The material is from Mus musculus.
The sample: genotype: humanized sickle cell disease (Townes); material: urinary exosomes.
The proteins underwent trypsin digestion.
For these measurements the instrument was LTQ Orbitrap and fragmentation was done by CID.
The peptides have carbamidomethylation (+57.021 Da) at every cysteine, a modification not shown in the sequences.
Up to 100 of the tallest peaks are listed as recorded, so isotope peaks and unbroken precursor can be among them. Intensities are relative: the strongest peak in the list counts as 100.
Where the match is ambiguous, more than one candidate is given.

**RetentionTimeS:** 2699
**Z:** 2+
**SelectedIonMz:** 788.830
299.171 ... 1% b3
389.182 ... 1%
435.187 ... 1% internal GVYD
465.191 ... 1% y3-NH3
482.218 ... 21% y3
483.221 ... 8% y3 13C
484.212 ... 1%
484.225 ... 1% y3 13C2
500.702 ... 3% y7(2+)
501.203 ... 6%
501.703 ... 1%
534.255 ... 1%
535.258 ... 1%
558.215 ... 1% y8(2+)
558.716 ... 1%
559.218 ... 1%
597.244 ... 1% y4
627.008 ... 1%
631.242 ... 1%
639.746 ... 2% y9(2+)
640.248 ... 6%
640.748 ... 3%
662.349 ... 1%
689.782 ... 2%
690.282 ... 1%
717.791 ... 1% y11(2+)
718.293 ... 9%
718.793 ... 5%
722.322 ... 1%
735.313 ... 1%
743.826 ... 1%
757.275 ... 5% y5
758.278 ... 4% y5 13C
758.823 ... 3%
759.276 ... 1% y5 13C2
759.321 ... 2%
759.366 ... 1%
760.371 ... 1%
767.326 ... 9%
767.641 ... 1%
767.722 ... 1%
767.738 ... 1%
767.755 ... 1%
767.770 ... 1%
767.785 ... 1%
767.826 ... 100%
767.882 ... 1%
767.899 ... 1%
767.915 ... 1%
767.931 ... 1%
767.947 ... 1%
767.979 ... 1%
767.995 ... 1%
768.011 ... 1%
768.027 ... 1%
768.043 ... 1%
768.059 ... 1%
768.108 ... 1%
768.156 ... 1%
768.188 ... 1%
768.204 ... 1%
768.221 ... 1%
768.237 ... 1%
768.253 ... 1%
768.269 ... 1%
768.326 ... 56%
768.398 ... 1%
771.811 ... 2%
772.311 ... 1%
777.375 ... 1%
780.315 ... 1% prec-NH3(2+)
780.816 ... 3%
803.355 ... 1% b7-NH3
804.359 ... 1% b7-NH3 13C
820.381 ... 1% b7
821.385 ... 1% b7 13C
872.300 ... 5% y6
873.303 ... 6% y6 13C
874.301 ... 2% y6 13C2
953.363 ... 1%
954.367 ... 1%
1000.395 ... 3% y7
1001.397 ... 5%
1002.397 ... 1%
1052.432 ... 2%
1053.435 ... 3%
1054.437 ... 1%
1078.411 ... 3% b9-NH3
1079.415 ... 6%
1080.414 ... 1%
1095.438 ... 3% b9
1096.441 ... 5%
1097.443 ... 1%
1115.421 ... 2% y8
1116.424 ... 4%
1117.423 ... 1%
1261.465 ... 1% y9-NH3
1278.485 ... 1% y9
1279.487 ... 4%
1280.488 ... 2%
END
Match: (+43.01)-VGVYDKDCDCFR
Est. probability: 0.90
Molecular formula: C65H97N19O23S2
Matched intensity: 23%
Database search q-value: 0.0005
Protein: Meprin A subunit alpha (Mep1a, P28825)
Species: Mus musculus
Precursor neutral mass: 1575.645 Da